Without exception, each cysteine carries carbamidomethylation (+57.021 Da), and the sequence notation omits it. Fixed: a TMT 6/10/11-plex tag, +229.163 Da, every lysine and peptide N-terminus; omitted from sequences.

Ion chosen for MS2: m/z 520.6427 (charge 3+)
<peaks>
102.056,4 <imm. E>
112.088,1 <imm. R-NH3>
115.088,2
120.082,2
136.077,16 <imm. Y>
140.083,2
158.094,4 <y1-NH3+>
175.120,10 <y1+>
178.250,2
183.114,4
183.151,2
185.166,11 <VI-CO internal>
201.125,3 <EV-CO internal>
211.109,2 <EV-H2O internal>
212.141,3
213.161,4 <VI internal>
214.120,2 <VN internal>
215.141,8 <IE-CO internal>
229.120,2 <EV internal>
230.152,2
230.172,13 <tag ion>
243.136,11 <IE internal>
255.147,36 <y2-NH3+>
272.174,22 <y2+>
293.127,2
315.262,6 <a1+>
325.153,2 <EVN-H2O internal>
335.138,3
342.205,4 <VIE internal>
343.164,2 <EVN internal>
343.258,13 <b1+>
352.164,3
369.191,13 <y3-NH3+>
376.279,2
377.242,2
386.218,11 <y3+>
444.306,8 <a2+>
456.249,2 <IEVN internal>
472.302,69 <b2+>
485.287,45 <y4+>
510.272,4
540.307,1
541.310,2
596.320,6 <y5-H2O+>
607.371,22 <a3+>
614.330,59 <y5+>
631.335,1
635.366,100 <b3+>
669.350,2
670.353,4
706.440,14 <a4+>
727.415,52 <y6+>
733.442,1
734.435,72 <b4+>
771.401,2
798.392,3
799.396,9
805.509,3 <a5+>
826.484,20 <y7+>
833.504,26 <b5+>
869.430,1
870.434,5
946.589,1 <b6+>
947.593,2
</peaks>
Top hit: LEYVVIEVNPR
Match confidence: secure
Mass error: +9.0 ppm; Matched intensity: 91%; Backbone bonds with an ion: 10 of 10; Taxon: Desulfitobacterium hafniense; Observed mass: 1558.906 Da

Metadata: Taxon: Desulfitobacterium hafniense DCB-2. Sample details: strain: DCB-2; material: cells; extract: OFF-Gel peptide fraction; fraction: 02. Protein cleavage by trypsin. Run on Orbitrap Fusion Lumos, fragmented with HCD.